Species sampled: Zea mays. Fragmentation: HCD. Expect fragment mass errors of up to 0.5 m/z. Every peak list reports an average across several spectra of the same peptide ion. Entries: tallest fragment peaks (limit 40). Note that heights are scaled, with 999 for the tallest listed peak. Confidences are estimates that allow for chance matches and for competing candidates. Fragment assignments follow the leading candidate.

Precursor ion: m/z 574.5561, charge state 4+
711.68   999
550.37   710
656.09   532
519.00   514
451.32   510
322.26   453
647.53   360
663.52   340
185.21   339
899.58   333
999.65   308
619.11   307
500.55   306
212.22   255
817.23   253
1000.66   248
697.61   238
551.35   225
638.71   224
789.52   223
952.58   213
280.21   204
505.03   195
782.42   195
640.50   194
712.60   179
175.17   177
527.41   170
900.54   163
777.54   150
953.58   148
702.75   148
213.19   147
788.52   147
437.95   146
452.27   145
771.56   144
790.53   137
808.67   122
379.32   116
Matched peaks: y1+ 175.17; y2+ 322.26; y7++ 437.95; y3+ 451.32; y3+ 13C 452.27; b8++ 519.00; b4+ 527.41; y4+ 550.37; y4+ 13C 551.35; b10++ 619.11; b5+ 640.50; b11++ 647.53; y5+ 663.52; b12++ 711.68; b6+ 771.56; y6+ 777.54; b14++ 817.23; b7+ 899.58; b7+ 13C 900.54
Assignment: REIQIMQHLSGQPNIVEFR
Chance of being right: 99%
Modified residues: none
Formula: C100H163N31O29S
Monoisotopic mass: 2294.1954 Da
Cleavages seen: 14 of 18
Source protein: Calcium-dependent protein kinase 2 (CPK2, P49101)
Location: 112-130
Order taken from the database: R1-Q4, L9-S10